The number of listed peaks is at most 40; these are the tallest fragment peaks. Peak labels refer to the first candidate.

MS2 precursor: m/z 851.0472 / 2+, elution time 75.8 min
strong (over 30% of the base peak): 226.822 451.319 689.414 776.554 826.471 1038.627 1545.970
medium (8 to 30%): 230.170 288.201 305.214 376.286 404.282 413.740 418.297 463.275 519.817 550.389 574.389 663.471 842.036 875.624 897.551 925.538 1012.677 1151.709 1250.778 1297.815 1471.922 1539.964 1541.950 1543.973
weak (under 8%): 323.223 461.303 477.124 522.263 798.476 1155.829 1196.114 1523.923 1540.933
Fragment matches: 305.214 whole tag, 376.286 a1, 404.282 b1, 413.740 b5^2, 451.319 y1, 461.303 b2, 463.275 b6^2, 519.817 b7^2, 550.389 y2, 574.389 b3, 663.471 y3, 689.414 b4, 776.554 y4, 798.476 a5, 826.471 b5, 842.036 prec-H2O^2, 875.624 y5, 897.551 a6, 925.538 b6, 1012.677 y6, 1038.627 b7, 1151.709 b8, 1250.778 b9, 1297.815 y9
Top hit: [TMTpro]-VGLDHVLLVK[TMTpro]
How sure: very high, 99%
Monoisotopic mass: 1700.0846 Da; Explained intensity: 64%; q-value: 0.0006

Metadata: The peptides result from digestion with trypsin. Analysis was carried out on Orbitrap Fusion Lumos.